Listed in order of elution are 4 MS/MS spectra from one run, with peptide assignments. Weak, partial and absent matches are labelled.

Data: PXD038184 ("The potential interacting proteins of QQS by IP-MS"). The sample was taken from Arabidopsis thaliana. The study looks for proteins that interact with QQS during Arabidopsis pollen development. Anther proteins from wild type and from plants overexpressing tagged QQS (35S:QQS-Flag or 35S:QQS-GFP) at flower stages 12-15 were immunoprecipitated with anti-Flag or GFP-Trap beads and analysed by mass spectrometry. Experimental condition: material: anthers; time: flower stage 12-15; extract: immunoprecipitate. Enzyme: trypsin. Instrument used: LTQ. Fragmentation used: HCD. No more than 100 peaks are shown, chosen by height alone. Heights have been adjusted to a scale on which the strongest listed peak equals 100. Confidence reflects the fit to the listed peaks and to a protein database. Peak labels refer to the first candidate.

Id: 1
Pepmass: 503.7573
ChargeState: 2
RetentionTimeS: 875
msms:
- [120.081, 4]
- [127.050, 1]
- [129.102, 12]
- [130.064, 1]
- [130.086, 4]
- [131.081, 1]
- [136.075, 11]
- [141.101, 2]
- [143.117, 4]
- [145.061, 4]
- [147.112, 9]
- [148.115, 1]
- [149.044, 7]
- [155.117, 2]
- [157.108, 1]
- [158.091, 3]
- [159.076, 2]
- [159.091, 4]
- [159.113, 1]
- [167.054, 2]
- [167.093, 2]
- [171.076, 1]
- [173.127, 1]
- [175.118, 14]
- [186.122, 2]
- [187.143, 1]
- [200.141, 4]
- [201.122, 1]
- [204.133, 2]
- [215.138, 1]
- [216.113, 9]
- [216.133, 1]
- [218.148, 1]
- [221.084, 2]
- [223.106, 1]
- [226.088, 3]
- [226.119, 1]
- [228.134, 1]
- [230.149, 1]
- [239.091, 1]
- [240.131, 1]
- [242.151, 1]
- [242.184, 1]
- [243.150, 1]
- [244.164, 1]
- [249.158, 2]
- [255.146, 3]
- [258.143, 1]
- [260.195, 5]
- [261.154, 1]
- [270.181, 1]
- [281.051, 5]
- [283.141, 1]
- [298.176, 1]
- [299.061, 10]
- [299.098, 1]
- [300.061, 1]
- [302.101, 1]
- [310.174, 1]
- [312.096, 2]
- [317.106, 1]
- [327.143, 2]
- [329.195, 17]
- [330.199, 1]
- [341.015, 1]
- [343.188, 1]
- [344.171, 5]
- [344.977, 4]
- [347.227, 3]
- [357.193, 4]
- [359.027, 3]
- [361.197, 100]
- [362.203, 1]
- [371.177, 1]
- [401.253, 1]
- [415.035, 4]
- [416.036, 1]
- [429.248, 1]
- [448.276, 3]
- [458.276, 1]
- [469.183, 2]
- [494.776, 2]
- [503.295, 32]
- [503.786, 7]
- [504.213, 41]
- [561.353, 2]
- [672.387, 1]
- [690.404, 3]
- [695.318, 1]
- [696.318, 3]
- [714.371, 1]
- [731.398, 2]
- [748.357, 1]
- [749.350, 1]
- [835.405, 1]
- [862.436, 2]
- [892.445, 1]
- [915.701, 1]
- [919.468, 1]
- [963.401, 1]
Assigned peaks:
y(1) 147.112
y(2) 260.195
y(3) 347.227
y(4) 448.276
y(5) 561.353
y(6) 690.404
y(7) 862.436
y(8) 919.468
b(2) 145.061
b(3) 317.106
y(1)-H2O 129.102
y(1)-NH3 130.086
y(2)-H2O 242.184
y(6)-H2O 672.387
b(2)-H2O 127.050
b(3)-H2O 299.098
y(1) M+1 148.115
Candidate sequences:
#1 SGD[Carbamidomethyl]ELTSLK, probability 40%

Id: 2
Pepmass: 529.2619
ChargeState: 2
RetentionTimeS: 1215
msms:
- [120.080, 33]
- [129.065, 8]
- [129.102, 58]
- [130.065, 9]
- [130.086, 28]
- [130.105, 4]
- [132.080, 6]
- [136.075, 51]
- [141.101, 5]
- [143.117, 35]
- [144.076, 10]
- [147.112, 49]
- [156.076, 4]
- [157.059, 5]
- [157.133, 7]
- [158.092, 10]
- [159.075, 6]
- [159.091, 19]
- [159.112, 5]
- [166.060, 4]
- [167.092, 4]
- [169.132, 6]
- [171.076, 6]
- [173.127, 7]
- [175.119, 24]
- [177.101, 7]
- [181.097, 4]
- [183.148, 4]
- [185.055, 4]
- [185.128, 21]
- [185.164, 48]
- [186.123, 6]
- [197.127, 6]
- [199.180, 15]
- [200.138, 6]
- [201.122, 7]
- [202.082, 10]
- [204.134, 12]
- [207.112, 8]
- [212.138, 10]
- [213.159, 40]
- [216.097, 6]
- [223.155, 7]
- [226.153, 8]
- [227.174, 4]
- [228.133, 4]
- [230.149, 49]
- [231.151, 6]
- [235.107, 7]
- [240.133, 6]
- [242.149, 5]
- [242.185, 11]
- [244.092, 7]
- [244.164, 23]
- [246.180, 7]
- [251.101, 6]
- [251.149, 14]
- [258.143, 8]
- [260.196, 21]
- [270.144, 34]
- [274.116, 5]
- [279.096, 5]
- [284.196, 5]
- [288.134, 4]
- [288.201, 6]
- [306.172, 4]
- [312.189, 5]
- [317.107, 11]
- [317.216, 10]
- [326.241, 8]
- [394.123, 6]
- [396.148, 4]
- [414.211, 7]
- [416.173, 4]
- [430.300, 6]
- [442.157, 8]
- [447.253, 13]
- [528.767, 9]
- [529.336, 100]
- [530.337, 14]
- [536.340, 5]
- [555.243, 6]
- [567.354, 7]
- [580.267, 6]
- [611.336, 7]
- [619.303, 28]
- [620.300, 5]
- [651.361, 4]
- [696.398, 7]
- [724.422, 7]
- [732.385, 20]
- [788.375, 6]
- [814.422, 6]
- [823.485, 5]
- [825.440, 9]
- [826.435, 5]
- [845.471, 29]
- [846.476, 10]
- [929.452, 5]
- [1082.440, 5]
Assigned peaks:
y(1) 147.112
y(2) 260.196
y(4) 536.340
y(5) 651.361
y(6) 814.422
y(7) 929.452
b(1) 129.065
b(2) 244.092
y(1)-H2O 129.102
y(1)-NH3 130.086
y(2)-H2O 242.185
a(2) 216.097
immonium Y 136.075
y(1)-H2O M+1 130.105
Candidate sequences:
#1 [Carbamidomethyl]-ADYDYLIK, probability 70%

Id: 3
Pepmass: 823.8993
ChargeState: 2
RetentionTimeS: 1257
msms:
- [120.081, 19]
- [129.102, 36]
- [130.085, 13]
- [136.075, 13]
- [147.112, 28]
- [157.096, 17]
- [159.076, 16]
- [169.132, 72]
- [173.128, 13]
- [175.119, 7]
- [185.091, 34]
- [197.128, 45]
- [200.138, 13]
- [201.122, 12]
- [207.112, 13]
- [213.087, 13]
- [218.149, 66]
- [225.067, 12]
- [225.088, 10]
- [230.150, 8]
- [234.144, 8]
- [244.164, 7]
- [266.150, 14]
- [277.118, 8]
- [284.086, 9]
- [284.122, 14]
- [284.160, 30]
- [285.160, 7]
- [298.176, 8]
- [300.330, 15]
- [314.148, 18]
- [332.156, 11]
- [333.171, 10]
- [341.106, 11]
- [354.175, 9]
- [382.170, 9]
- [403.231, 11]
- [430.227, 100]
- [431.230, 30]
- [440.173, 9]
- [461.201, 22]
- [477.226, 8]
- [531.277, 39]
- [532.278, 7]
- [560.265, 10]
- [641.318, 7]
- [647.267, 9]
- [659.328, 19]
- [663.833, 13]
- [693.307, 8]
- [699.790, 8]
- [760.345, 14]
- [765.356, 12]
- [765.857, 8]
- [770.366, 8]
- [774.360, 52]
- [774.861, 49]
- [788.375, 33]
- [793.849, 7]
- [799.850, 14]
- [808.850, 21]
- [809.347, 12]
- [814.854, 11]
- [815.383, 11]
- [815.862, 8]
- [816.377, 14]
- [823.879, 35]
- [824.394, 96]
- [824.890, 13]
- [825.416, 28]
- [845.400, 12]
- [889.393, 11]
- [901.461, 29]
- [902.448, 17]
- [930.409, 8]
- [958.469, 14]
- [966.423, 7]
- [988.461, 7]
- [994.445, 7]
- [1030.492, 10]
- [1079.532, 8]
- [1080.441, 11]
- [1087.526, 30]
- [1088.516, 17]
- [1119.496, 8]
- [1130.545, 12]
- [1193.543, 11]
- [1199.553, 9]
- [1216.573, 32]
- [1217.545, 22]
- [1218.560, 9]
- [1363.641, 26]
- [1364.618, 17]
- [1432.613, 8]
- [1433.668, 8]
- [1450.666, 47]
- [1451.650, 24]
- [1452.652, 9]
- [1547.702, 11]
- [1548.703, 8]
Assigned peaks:
y(1) 147.112
y(2) 218.149
y(3) 333.171
y(4) 430.227
y(5) 531.277
y(6) 659.328
y(7) 788.375
y(8) 901.461
y(9) 1087.526
y(10) 1216.573
y(11) 1363.641
y(12) 1450.666
y(13) 1547.702
y(13)^2 774.360
b(2) 197.128
b(3) 284.160
b(5) 560.265
b(8) 988.461
b(10) 1217.545
y(1)-H2O 129.102
y(1)-NH3 130.085
y(2)-H2O 200.138
y(2)-NH3 201.122
y(6)-H2O 641.318
y(7)-H2O 770.366
y(13)-H2O^2 765.356
b(3)-H2O 266.150
b(10)-H2O 1199.553
a(2) 169.132
a(5) 532.278
p-NH3^2 815.383
internal-PS-CO 157.096
internal-PS 185.091
internal-PD 213.087
internal-FE 277.118
internal-PDA 284.122
internal-PSF-H2O 314.148
internal-PSF 332.156
internal-PSFE 461.201
internal-PSFEE[Carbamidomethyl] 647.267
internal-PSFEE[Carbamidomethyl]L 760.345
immonium F 120.081
b(3) M+1 285.160
y(4) M+1 431.230
y(13)-H2O^2 M+1 765.857
y(13)^2 M+1 774.861
y(13) M+1 1548.703
Candidate sequences:
#1 VPSFEE[Carbamidomethyl]LEQTPDAK, probability 75%

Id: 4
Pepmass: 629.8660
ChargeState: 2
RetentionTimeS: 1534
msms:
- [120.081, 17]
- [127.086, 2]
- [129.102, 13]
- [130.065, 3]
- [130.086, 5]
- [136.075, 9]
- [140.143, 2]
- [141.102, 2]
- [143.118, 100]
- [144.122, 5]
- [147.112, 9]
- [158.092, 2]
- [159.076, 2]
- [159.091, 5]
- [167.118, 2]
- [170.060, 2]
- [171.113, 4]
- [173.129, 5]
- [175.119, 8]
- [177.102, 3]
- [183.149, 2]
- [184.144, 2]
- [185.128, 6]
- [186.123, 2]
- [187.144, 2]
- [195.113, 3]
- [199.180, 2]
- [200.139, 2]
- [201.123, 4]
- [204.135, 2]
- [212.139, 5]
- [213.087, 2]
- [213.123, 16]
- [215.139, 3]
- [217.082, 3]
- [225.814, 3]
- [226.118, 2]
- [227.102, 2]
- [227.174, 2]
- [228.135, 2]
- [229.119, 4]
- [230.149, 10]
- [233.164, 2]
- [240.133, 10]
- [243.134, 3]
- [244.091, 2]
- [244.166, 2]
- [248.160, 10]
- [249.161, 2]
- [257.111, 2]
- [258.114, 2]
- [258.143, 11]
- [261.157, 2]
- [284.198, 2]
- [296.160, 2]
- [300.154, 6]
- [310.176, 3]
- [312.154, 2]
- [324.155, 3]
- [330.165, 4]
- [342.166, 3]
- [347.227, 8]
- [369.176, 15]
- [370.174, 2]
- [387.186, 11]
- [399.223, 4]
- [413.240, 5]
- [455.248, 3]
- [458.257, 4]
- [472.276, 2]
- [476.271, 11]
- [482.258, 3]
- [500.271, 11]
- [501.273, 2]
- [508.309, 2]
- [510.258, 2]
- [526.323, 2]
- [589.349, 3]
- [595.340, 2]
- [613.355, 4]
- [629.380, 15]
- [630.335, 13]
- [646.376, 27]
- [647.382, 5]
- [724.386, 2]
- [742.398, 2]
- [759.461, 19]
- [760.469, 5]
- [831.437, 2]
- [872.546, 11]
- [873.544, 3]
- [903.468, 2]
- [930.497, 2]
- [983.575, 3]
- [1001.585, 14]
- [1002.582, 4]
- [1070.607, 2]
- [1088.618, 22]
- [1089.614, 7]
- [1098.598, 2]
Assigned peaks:
y(1) 147.112
y(2) 248.160
y(3) 347.227
y(4) 476.271
y(5) 589.349
y(6) 646.376
y(7) 759.461
y(8) 872.546
y(9) 1001.585
y(10) 1088.618
b(1) 171.113
b(2) 258.143
b(3) 387.186
b(4) 500.271
b(5) 613.355
y(1)-H2O 129.102
y(1)-NH3 130.086
y(4)-H2O 458.257
y(9)-H2O 983.575
y(10)-H2O 1070.607
b(2)-H2O 240.133
b(3)-H2O 369.176
b(4)-H2O 482.258
b(5)-H2O 595.340
a(1) 143.118
a(2) 230.149
a(4) 472.276
internal-VT-CO 173.129
internal-LL-CO 199.180
internal-VT 201.123
internal-EL-CO 215.139
internal-SE 217.082
internal-LL 227.174
internal-EV 229.119
internal-EL 243.134
internal-LLG 284.198
internal-GIE 300.154
internal-SEL-H2O 312.154
internal-SEL 330.165
internal-GIEV 399.223
internal-ELLG 413.240
a(1) M+1 144.122
y(2) M+1 249.161
b(4) M+1 501.273
y(6) M+1 647.382
y(7) M+1 760.469
y(8) M+1 873.544
y(9) M+1 1002.582
y(10) M+1 1089.614
Candidate sequences:
#1 [Carbamidomethyl]-LSELLGIEVTK, probability 75%